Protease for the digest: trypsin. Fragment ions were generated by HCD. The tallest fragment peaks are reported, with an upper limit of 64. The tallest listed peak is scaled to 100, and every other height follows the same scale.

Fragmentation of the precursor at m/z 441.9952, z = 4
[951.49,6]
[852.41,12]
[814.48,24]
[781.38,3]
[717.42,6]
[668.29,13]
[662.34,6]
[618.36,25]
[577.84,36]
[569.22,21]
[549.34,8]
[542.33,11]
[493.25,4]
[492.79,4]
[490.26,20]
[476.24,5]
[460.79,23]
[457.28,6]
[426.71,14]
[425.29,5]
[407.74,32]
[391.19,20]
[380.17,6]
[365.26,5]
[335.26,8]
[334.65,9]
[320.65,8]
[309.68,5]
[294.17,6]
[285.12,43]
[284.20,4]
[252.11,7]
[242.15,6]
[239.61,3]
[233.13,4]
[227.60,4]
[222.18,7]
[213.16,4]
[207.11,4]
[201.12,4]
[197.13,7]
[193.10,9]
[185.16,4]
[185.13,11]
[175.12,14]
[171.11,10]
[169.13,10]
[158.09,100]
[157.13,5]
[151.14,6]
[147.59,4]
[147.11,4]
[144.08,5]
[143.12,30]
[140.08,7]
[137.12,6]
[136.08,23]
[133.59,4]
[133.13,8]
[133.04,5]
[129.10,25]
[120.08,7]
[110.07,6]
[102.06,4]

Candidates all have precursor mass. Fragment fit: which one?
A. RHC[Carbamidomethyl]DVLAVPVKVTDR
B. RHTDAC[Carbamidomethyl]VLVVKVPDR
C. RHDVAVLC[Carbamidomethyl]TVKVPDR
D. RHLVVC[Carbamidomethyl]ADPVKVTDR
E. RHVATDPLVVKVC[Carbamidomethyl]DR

Result: A, RHC[Carbamidomethyl]DVLAVPVKVTDR.

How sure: very strong, 99%
Peaks accounted for: immonium H 110.07; immonium C(cam) 133.04; int(AV-CO) 143.12; b2 2+ 147.59; int(LA-CO) 157.13; y1-NH3 158.09; int(VP-CO) 169.13; int(AV) 171.11; y1 175.12; int(LA) 185.13; int(VL-CO) 185.16; int(VP) 197.13; int(VT) 201.12; int(VL) 213.16; b3 2+ 227.60; int(VLA) 284.20; b4 2+ 285.12; b2 294.17; y5 2+ 309.68; b5 2+ 334.65; y3 391.19; y7 2+ 407.74; b7 2+ 426.71; y8 2+ 457.28; b8 2+ 476.24; y4 490.26; y9 2+ 492.79; y10 2+ 549.34; b4 569.22; y5 618.36; b5 668.29; y6 717.42; b6 781.38; y7 814.48; b7 852.41; b8 951.49